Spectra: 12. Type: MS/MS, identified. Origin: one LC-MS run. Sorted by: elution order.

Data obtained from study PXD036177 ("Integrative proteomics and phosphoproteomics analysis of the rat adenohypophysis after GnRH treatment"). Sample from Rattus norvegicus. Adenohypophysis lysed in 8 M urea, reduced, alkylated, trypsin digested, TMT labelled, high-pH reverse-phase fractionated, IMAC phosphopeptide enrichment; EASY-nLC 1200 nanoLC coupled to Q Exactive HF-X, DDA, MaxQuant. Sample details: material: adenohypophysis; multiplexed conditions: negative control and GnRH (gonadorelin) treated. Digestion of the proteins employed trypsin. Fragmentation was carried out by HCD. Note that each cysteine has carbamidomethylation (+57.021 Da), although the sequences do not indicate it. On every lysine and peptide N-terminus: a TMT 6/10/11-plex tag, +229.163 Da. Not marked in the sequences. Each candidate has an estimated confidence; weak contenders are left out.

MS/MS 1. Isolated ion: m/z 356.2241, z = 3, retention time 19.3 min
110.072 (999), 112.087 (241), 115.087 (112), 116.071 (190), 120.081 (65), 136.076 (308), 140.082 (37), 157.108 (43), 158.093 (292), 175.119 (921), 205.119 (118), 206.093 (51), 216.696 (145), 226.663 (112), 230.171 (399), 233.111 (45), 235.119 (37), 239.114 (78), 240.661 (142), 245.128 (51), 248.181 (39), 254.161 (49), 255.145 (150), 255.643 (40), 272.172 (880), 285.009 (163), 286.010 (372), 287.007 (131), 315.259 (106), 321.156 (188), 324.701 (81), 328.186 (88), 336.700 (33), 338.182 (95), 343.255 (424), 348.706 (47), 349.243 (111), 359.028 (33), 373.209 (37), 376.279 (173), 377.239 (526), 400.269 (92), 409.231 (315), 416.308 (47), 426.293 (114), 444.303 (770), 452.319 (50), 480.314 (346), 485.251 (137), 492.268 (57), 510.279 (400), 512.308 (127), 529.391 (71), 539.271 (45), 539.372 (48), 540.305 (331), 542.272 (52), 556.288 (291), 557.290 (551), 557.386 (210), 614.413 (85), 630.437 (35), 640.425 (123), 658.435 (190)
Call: ITITHPR
Match probability: 0.99
Not ruled out: none close
PTMs: only the fixed ones
Calculated monoisotopic mass: 1065.6498 Da
Matched intensity: 57%
Bond coverage: 6 of 6
Order not shown by the fragments: none
Peaks accounted for: 175.119: y1, 272.172: y2, 409.231: y3, 205.119: y3++, 510.279: y4, 255.643: y4++, 343.255: b1, 444.303: b2, 557.386: b3, 658.435: b4, 157.108: y1-H2O, 158.093: y1-NH3, 254.161: y2-H2O, 255.145: y2-NH3, 492.268: y4-H2O, 426.293: b2-H2O, 539.372: b3-H2O, 640.425: b4-H2O, 315.259: a1, 416.308: a2, 529.391: a3, 630.437: a4, 235.119: int(HP), 239.114: int(TH), 110.072: immonium H, 112.087: immonium R-NH3, 230.171: intact tag

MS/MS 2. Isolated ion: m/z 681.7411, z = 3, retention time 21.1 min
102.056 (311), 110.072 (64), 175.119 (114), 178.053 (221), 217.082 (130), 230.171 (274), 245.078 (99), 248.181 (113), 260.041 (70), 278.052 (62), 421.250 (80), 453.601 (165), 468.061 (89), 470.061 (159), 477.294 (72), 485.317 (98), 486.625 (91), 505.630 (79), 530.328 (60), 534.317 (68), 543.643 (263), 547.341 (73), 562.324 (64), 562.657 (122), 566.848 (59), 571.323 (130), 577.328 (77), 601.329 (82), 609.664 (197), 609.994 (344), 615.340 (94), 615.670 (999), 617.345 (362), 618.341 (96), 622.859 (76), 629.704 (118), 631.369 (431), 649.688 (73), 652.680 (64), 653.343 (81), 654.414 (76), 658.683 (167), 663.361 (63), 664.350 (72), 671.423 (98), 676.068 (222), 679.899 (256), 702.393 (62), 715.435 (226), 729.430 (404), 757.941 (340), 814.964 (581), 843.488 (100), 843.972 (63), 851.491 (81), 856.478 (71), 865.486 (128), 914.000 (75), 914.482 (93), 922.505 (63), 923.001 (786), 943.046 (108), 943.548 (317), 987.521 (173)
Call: ETIEKPEEKPR
Match probability: 0.90
Not ruled out: none close
PTMs: only the fixed ones
Calculated monoisotopic mass: 2042.1980 Da
Matched intensity: 11%
Bond coverage: 3 of 10
Order not shown by the fragments: E1-E4, P6-P10
Peaks accounted for: 175.119: y1, 671.423: y7++, 702.393: b4, 530.328: b5++, 676.068: precursor-NH3+++, 102.056: immonium E, 230.171: intact tag

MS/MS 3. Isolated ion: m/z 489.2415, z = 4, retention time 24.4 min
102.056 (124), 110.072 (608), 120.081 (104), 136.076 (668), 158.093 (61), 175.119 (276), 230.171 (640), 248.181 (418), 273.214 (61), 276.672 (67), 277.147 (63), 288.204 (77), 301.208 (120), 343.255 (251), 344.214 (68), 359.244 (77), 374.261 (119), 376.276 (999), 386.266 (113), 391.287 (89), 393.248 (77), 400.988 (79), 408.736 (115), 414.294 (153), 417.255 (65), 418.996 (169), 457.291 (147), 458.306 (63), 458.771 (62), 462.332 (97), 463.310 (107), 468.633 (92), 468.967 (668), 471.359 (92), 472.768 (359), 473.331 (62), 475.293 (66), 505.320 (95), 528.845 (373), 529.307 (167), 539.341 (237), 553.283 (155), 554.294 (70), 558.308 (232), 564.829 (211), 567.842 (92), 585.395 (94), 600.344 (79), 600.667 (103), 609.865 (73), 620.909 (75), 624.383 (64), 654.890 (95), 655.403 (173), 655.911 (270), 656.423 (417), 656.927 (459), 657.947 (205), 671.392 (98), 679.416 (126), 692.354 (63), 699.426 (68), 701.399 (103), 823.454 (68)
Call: NVDLNAVGNCDPHSGR
Match probability: 0.90
Not ruled out: none close
PTMs: only the fixed ones
Calculated monoisotopic mass: 1952.9326 Da
Matched intensity: 19%
Bond coverage: 5 of 15
Order not shown by the fragments: V2-D3, N5-D11, P12-G15
Peaks accounted for: 175.119: y1, 553.283: y5, 277.147: y5++, 344.214: b1, 558.308: b3, 671.392: b4, 158.093: y1-NH3, 110.072: immonium H, 230.171: intact tag

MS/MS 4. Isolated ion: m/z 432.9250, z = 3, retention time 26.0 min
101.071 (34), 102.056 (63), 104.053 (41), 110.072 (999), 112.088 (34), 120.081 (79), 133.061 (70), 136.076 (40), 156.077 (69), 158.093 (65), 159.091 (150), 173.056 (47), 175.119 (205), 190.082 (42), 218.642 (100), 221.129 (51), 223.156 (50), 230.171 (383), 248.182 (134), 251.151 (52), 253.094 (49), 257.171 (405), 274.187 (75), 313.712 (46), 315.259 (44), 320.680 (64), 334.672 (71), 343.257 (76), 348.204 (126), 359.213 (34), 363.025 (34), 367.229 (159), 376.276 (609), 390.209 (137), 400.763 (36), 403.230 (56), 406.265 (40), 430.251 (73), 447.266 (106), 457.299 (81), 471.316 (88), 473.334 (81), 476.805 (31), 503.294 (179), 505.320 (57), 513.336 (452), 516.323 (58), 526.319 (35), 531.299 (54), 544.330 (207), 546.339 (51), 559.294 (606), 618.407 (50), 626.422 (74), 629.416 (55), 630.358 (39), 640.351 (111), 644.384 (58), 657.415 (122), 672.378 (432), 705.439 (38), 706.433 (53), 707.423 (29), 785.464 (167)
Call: LNSIHISQR
Match probability: 0.99
Not ruled out: none close
PTMs: only the fixed ones
Calculated monoisotopic mass: 1295.7513 Da
Matched intensity: 35%
Bond coverage: 7 of 8
Order not shown by the fragments: S7-Q8
Peaks accounted for: 175.119: y1, 390.209: y3, 503.294: y4, 640.351: y5, 320.680: y5++, 343.257: b1, 457.299: b2, 544.330: b3, 657.415: b4, 158.093: y1-NH3, 526.319: b3-H2O, 315.259: a1, 629.416: a4, 101.071: immonium Q, 110.072: immonium H, 112.088: immonium R-NH3, 230.171: intact tag

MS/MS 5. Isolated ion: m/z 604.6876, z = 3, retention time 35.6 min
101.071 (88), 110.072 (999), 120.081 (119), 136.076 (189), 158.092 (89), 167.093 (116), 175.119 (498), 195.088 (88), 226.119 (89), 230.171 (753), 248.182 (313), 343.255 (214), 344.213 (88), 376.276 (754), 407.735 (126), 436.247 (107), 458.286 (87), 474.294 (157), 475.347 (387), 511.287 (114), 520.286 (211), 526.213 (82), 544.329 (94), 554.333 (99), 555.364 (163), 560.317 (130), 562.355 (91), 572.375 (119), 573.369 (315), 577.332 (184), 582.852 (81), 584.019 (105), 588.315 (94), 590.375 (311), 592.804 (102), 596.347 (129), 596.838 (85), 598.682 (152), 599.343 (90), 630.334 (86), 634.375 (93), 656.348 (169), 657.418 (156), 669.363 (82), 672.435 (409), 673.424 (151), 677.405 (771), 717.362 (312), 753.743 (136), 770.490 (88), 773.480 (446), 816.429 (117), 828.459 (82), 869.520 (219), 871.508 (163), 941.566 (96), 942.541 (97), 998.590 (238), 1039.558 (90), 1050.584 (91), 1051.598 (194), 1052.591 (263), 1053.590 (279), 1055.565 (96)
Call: LMVVTPAGHSDVK
Match probability: 0.99
Not ruled out: none close
PTMs: only the fixed ones
Calculated monoisotopic mass: 1811.0381 Da
Matched intensity: 54%
Bond coverage: 11 of 12
Order not shown by the fragments: P6-A7
Peaks accounted for: 376.276: y1, 475.347: y2, 590.375: y3, 677.405: y4, 407.735: y5++, 436.247: y6++, 1039.558: y8, 520.286: y8++, 343.255: b1, 474.294: b2, 573.369: b3, 672.435: b4, 773.480: b5, 941.566: b7, 998.590: b8, 669.363: b11++, 511.287: y8-H2O++, 598.682: precursor-H2O+++, 167.093: int(GH-CO), 195.088: int(GH), 226.119: int(PAG), 110.072: immonium H, 230.171: intact tag

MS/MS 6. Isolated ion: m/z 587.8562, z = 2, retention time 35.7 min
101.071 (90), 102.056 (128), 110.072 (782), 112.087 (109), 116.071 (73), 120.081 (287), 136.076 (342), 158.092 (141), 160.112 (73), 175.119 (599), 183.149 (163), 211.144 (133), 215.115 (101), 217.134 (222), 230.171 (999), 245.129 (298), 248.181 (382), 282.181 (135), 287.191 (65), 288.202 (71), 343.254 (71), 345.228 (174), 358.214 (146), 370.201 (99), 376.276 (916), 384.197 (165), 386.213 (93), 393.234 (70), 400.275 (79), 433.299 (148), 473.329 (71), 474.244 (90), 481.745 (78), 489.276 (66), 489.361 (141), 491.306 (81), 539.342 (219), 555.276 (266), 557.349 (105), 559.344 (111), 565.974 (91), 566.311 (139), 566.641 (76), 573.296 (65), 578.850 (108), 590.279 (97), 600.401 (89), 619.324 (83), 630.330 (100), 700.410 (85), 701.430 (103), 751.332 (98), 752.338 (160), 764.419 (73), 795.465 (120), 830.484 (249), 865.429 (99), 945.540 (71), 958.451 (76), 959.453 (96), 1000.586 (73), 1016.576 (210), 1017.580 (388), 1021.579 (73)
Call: GLLSTEIGR
Match probability: 0.99
Not ruled out: none close
PTMs: only the fixed ones
Calculated monoisotopic mass: 1173.6920 Da
Matched intensity: 27%
Bond coverage: 6 of 8
Order not shown by the fragments: L3-S4, I7-G8
Peaks accounted for: 175.119: y1, 345.228: y3, 287.191: b1, 400.275: b2, 600.401: b4, 701.430: b5, 830.484: b6, 1000.586: b8, 158.092: y1-NH3, 215.115: y2-NH3, 578.850: precursor-H2O++, 102.056: immonium E, 112.087: immonium R-NH3, 230.171: intact tag

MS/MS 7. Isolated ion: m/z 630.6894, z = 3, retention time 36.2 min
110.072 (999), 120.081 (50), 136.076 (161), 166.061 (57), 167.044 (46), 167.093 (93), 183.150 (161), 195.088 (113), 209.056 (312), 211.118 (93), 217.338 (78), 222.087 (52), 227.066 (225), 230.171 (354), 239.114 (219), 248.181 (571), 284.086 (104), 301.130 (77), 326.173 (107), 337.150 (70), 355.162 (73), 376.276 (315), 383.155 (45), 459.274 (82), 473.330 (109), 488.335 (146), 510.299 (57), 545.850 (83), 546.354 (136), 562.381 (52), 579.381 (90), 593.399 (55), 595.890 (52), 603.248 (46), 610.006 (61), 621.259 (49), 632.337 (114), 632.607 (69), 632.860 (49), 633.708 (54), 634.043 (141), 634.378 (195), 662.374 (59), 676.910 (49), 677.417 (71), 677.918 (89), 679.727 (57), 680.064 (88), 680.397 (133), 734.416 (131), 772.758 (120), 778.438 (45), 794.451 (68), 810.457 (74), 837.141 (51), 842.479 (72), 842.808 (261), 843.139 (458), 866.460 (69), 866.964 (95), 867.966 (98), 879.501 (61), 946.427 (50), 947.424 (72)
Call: WDRNPLTSESVK
Match probability: 0.90
Not ruled out: none close
PTMs: only the fixed ones
Calculated monoisotopic mass: 1889.0413 Da
Matched intensity: 11%
Bond coverage: 4 of 11
Order not shown by the fragments: W1-D2, R3-L6, T7-E9, S10-V11
Peaks accounted for: 376.276: y1, 562.381: y3, 879.501: y6, 680.397: y10++, 230.171: intact tag

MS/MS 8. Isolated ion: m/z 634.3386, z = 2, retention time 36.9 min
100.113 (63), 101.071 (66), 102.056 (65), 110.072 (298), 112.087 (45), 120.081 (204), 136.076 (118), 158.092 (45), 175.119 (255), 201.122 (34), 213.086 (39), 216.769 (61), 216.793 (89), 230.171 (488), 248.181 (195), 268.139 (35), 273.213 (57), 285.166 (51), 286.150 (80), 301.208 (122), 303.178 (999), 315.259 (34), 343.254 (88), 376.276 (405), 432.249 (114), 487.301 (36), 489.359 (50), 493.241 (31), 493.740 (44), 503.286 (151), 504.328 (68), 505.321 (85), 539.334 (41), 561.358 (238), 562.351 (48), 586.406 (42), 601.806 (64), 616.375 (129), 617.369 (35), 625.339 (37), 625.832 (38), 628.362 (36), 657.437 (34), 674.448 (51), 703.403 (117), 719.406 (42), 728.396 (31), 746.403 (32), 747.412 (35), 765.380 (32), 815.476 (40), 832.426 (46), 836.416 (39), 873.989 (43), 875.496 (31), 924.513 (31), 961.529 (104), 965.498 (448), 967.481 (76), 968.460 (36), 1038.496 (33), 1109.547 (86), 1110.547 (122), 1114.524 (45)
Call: AMALSFDQR
Match probability: 0.99
Not ruled out: none close
PTMs: only the fixed ones
Calculated monoisotopic mass: 1266.6593 Da
Matched intensity: 51%
Bond coverage: 7 of 8
Order not shown by the fragments: F6-D7
Peaks accounted for: 175.119: y1, 303.178: y2, 301.208: b1, 432.249: b2, 503.286: b3, 616.375: b4, 703.403: b5, 965.498: b7, 158.092: y1-NH3, 285.166: y2-H2O, 286.150: y2-NH3, 273.213: a1, 625.339: precursor-H2O++, 201.122: int(LS), 101.071: immonium Q, 112.087: immonium R-NH3, 120.081: immonium F, 230.171: intact tag

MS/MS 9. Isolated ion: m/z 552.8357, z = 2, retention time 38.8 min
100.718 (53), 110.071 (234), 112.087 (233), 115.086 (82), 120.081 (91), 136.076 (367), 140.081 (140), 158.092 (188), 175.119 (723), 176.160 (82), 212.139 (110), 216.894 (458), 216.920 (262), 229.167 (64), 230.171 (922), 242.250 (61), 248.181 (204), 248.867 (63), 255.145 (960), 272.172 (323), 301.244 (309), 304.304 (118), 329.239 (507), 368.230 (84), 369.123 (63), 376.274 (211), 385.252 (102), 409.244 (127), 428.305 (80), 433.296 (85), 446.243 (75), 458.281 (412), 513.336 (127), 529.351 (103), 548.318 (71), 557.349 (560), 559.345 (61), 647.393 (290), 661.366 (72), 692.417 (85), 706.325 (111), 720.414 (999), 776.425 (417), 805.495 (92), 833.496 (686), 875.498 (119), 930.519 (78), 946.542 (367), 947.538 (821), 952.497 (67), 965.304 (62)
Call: VEVYLPR
Match probability: 0.99
Not ruled out: none close
PTMs: only the fixed ones
Calculated monoisotopic mass: 1103.6542 Da
Matched intensity: 64%
Bond coverage: 6 of 6
Order not shown by the fragments: none
Peaks accounted for: 175.119: y1, 272.172: y2, 385.252: y3, 548.318: y4, 647.393: y5, 776.425: y6, 329.239: b1, 458.281: b2, 557.349: b3, 720.414: b4, 833.496: b5, 158.092: y1-NH3, 255.145: y2-NH3, 368.230: y3-NH3, 301.244: a1, 529.351: a3, 692.417: a4, 112.087: immonium R-NH3, 136.076: immonium Y, 230.171: intact tag

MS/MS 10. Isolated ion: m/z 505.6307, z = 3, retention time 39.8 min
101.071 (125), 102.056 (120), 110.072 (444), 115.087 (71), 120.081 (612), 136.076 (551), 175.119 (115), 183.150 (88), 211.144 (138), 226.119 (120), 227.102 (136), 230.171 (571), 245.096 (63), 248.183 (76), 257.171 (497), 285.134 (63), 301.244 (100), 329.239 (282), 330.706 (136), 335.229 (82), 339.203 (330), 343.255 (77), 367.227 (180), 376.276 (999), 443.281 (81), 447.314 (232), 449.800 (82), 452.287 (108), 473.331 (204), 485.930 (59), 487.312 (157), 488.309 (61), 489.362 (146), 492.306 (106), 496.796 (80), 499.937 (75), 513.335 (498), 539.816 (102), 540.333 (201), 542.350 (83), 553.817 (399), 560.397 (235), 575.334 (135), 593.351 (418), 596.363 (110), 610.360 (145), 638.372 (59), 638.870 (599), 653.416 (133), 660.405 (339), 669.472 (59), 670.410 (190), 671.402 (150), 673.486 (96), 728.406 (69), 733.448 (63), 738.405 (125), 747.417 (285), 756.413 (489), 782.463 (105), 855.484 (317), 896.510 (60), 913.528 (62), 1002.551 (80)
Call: VYTYVFHK
Match probability: 0.99
Not ruled out: none close
PTMs: only the fixed ones
Calculated monoisotopic mass: 1513.8699 Da
Matched intensity: 52%
Bond coverage: 7 of 7
Order not shown by the fragments: none
Peaks accounted for: 376.276: y1, 513.335: y2, 257.171: y2++, 660.405: y3, 330.706: y3++, 329.239: b1, 492.306: b2, 593.351: b3, 756.413: b4, 855.484: b5, 1002.551: b6, 575.334: b3-H2O, 738.405: b4-H2O, 301.244: a1, 285.134: int(FH), 110.072: immonium H, 120.081: immonium F, 136.076: immonium Y, 230.171: intact tag

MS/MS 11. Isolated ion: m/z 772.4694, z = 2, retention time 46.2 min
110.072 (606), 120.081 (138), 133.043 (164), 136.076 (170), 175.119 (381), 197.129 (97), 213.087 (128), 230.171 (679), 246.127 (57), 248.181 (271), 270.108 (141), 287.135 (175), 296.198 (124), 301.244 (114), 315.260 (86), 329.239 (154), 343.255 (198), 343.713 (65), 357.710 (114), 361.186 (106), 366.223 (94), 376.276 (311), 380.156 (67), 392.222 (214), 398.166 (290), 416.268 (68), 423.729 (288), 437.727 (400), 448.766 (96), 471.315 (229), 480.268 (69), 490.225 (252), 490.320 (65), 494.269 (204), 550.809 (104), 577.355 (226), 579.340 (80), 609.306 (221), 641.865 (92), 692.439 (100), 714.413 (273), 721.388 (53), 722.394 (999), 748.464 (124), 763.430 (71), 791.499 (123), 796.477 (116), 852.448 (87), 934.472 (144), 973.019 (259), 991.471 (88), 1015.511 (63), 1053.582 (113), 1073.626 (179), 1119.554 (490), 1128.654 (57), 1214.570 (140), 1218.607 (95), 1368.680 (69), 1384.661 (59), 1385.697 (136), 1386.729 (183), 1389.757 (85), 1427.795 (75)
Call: IQPLDVCIK
Match probability: 0.90
Not ruled out: none close
PTMs: only the fixed ones
Calculated monoisotopic mass: 1542.9209 Da
Matched intensity: 19%
Bond coverage: 4 of 8
Order not shown by the fragments: P3-D5, V6-I8
Peaks accounted for: 376.276: y1, 748.464: y4, 1073.626: y7, 343.255: b1, 471.315: b2, 796.477: b5, 366.223: y4-NH3++, 315.260: a1, 133.043: immonium C(cam), 230.171: intact tag
Another precursor seems to contribute: VSYLVFDEADR, 2+, precursor 771.91. Ions: 175.119: y1, 361.186: y3, 490.225: y4, 579.340: b3, 1053.582: b7, 1214.570: y10

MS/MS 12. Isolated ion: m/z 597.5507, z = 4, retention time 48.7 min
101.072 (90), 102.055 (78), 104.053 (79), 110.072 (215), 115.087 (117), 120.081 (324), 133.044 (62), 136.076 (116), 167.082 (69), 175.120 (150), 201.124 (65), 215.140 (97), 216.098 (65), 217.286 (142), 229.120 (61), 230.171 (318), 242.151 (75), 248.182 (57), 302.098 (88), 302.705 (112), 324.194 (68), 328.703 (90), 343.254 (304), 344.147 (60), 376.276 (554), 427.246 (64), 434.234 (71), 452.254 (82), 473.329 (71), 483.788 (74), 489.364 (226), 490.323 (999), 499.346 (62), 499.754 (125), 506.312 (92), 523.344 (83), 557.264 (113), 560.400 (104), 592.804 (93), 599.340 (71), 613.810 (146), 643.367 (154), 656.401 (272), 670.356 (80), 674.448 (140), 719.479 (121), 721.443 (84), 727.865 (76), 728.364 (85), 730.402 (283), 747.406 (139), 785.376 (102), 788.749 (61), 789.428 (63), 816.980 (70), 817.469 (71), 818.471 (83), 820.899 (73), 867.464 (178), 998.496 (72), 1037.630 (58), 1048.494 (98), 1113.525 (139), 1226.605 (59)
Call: LFPCADDLLDMHSHFLAR
Match probability: 0.99
Not ruled out: none close
PTMs: only the fixed ones
Calculated monoisotopic mass: 2386.1765 Da
Matched intensity: 57%
Bond coverage: 14 of 17
Order not shown by the fragments: P3-C4, F15-A17
Peaks accounted for: 175.120: y1, 506.312: y4, 643.367: y5, 730.402: y6, 867.464: y7, 434.234: y7++, 998.496: y8, 499.754: y8++, 1113.525: y9, 557.264: y9++, 1226.605: y10, 613.810: y10++, 670.356: y11++, 727.865: y12++, 785.376: y13++, 820.899: y14++, 343.254: b1, 490.323: b2, 747.406: b4, 1048.494: b7, 201.124: int(DL-CO), 229.120: int(DL), 302.098: int(ADD), 344.147: int(DDL), 104.053: immonium M, 110.072: immonium H, 120.081: immonium F, 133.044: immonium C(cam), 230.171: intact tag, 728.364: y12++ iso1